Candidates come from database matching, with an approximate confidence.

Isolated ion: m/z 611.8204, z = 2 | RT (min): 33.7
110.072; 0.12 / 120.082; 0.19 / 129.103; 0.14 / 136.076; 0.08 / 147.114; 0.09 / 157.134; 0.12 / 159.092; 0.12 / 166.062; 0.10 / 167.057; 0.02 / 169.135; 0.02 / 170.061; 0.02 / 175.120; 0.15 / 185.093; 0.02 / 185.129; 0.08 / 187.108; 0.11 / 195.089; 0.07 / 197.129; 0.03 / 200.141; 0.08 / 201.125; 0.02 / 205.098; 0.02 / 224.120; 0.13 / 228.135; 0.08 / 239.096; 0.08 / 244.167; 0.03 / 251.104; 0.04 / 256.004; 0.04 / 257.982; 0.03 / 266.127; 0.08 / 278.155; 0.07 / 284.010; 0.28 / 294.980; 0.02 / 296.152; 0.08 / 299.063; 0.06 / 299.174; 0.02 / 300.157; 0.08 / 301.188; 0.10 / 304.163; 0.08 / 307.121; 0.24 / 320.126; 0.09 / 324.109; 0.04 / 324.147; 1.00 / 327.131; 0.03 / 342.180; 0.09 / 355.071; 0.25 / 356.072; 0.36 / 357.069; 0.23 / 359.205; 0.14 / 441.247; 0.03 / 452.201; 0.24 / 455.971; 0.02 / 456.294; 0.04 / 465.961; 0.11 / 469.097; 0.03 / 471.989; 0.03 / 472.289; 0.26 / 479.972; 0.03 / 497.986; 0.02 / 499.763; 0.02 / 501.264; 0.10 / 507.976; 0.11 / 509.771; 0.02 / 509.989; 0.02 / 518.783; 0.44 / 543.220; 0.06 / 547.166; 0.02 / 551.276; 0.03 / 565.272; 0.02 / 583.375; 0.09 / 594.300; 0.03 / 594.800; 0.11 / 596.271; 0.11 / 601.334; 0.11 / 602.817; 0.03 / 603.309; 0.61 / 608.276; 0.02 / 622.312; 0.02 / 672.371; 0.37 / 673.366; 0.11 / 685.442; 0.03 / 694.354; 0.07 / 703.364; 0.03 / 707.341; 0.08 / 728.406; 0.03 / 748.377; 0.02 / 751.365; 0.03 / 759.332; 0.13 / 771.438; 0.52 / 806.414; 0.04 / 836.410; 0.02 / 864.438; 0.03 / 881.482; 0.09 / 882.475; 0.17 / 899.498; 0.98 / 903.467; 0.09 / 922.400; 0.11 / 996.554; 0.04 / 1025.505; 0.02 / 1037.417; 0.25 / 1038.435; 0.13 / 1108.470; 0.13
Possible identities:
1) WHQVAELPSR [99%]
Share of listed intensity explained: 51%
Bonds covered: 8 of 9
From protein: Kelch-like protein 2 (KLHL2, O95198)
Protein positions: 333-342
Organism: Homo sapiens
Precursor neutral mass: 1221.626 Da
Residues the ladder does not order: P8-S9
Annotation: 110.072 = imm H; 159.092 = imm W; 175.120 = y1; 185.093 = internal-PS; 200.141 = internal-QV-CO; 228.135 = internal-QV; 266.127 = internal-HQ; 296.152 = a2; 299.174 = internal-QVA; 300.157 = internal-VAE; 324.147 = b2; 342.180 = y3-NH3; 359.205 = y3; 441.247 = y8-H2O 2+; 452.201 = b3; 472.289 = y4; 518.783 = y9 2+; 551.276 = b4; 601.334 = y5; 602.817 = p-H2O 2+; 603.309 = p-NH3 2+; 622.312 = b5; 672.371 = y6; 771.438 = y7; 864.438 = b7; 881.482 = y8-H2O; 882.475 = y8-NH3; 899.498 = y8

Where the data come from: Biological source: Homo sapiens. Proteolytic enzyme: trypsin. The method of fragmentation was HCD.